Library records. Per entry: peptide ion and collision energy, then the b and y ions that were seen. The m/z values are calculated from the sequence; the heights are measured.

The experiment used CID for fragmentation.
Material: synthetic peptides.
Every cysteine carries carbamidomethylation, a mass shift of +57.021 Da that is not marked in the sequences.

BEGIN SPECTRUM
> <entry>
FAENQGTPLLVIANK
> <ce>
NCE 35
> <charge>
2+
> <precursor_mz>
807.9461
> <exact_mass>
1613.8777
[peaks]
261.156   4 y2 | 332.193   16 y3 | 348.155   3 b3 | 445.277   42 y4 | 462.198   5 b4 |
544.345   19 y5 | 590.257   17 b5 | 634.372   4 y12(2+) | 647.278   3 b6 | 657.429   15 y6 |
698.893   9 y13(2+) | 748.326   13 b7 | 770.513   2 y7 | 867.566   100 y8 | 958.463   4 b9 |
968.614   19 y9 | 1025.635   80 y10 | 1071.547   8 b10 | 1153.694   29 y11 | 1170.615   25 b11 |
1267.737   13 y12 | 1283.699   16 b12 | 1354.737   4 b13 | 1396.779   2 y13 | 1468.779   2 b14
END SPECTRUM

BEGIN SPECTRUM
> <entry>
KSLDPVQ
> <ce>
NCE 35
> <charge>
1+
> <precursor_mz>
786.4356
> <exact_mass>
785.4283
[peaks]
246.145   2 y2 | 329.218   3 b3 | 343.198   38 y3 | 444.245   100 b4 | 458.225   14 y4 |
541.298   3 b5 | 571.309   4 y5 | 640.366   82 b6 | 658.341   16 y6
END SPECTRUM

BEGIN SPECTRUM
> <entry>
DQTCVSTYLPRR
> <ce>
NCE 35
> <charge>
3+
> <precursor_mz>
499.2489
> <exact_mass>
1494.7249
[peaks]
175.119   1 y1 | 244.093   14 b2 | 345.140   3 b3 | 403.238   2 y6(2+) | 428.273   2 y3 |
446.754   12 y7(2+) | 576.303   49 y9(2+) | 626.827   100 y10(2+) | 661.314   1 b11(2+)
END SPECTRUM

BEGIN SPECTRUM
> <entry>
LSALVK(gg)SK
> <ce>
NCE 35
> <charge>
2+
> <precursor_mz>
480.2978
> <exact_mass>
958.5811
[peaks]
147.113   7 y1 | 201.123   23 b2 | 234.145   12 y2 | 272.160   29 b3 | 288.179   10 y4(2+) |
344.721   11 y5(2+) | 363.729   2 b6(2+) | 380.240   18 y6(2+) | 385.245   28 b4 | 407.245   9 b7(2+) |
423.756   40 y7(2+) | 476.283   7 y3 | 484.313   3 b5 | 575.351   100 y4 | 688.435   38 y5 |
726.451   22 b6 | 759.472   64 y6 | 813.483   17 b7 | 846.504   23 y7
END SPECTRUM

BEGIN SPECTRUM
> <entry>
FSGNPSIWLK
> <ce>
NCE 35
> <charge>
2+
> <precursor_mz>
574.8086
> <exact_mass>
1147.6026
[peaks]
235.108   22 b2 | 260.197   6 y2 | 292.129   2 b3 | 372.226   7 y6(2+) | 406.172   41 b4 |
429.248   4 y7(2+) | 446.276   23 y3 | 457.758   3 y8(2+) | 503.225   3 b5 | 559.360   11 y4 |
590.257   1 b6 | 646.392   6 y5 | 703.341   5 b7 | 743.445   100 y6 | 857.488   10 y7 |
889.420   5 b8 | 914.509   45 y8 | 1001.541   13 y9 | 1002.504   10 b9
END SPECTRUM